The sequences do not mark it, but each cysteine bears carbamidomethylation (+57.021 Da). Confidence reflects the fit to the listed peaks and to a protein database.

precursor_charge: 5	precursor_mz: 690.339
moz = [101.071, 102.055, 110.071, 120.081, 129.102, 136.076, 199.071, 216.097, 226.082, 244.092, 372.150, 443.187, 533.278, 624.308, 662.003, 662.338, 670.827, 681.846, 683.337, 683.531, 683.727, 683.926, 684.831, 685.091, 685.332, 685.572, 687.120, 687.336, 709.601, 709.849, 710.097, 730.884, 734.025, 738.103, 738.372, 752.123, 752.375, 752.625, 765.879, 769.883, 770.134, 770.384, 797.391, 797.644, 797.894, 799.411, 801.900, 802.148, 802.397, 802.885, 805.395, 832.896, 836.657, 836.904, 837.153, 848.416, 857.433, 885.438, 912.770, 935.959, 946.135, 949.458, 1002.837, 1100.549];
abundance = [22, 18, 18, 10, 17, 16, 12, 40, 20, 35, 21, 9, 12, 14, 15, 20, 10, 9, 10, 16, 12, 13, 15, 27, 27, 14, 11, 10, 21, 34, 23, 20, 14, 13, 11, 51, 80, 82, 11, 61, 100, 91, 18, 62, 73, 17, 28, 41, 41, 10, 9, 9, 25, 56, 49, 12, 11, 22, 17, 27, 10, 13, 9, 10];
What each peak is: 101.071 -> imm Q | 102.055 -> imm E | 110.071 -> imm H | 120.081 -> imm F | 216.097 -> a2 | 226.082 -> b2-H2O | 244.092 -> b2 | 372.150 -> b3 | 443.187 -> b4 | 533.278 -> y14 3+ | 624.308 -> y17 3+ | 662.003 -> y18 3+ | 662.338 -> y18 3+ iso1 | 730.884 -> y13 2+ | 734.025 -> y20 3+ | 799.411 -> y14 2+ | 805.395 -> y22 3+ | 848.416 -> y15-NH3 2+ | 857.433 -> y7-NH3 | 885.438 -> y16 2+ | 912.770 -> y25 3+ | 935.959 -> y17 2+ | 1100.549 -> y20 2+
Putative IDs:
- NEQAGLVGHQDVTDITGDHGVTVTETTFHGRR (0.90)
Theoretical neutral mass: 3446.6563 Da | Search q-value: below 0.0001 | Precursor neutral mass: 3446.659 Da | Order not fixed by the main ion series: N1-E2, G5-V7, G8-Q10, D11-V12, T13-D14, G17-D18, G20-R32

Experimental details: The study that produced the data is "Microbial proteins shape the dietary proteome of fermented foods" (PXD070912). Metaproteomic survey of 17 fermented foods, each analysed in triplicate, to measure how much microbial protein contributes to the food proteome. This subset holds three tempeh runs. Sample details: material: tempeh; extract: SDS lysate, S-Trap tryptic peptides. Digested with trypsin. The fragmentation method was HCD, and the measurements were made on Orbitrap Exploris 480.